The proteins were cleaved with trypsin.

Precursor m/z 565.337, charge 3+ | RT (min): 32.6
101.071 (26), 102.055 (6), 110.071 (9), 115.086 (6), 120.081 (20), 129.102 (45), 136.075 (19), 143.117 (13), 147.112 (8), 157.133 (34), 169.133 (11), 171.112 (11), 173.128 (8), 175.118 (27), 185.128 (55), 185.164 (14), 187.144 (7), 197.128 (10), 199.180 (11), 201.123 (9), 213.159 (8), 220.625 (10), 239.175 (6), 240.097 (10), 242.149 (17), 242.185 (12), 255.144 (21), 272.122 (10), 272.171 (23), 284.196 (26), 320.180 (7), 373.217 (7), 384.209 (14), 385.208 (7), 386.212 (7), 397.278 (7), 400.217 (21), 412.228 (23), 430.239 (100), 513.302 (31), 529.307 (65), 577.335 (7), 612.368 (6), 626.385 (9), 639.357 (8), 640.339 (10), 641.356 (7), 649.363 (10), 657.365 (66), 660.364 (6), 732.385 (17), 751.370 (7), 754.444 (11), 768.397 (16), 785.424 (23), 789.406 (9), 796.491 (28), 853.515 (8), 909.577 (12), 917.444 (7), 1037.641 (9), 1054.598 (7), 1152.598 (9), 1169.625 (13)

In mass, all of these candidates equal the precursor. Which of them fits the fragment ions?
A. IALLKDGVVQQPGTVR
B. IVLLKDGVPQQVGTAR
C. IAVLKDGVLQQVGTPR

Answer: C
Matched b and y ions per candidate: 7 for A, 2 for B and 16 for C.

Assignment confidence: 99%
Peak annotations:
mz,ion
101.071,Q immonium
143.117,int. AV-CO
157.133,a2
171.112,int. AV
175.118,y1
185.128,b2
185.164,int. VL-CO
213.159,int. VL
242.149,int. LQ
242.185,int. LK
255.144,y2-NH3
272.122,int. DGV
272.171,y2
284.196,b3
320.180,y6-H2O++
373.217,y3
384.209,y7-H2O++
385.208,int. DGVL
397.278,b4
400.217,int. KDGV
412.228,y4-H2O
430.239,y4
529.307,y5
639.357,y6-H2O
640.339,y6-NH3
649.363,y12++
657.365,y6
768.397,y7-NH3
785.424,y7
796.491,b8
909.577,b9
1037.641,b10
1054.598,y10
1152.598,y11-NH3
1169.625,y11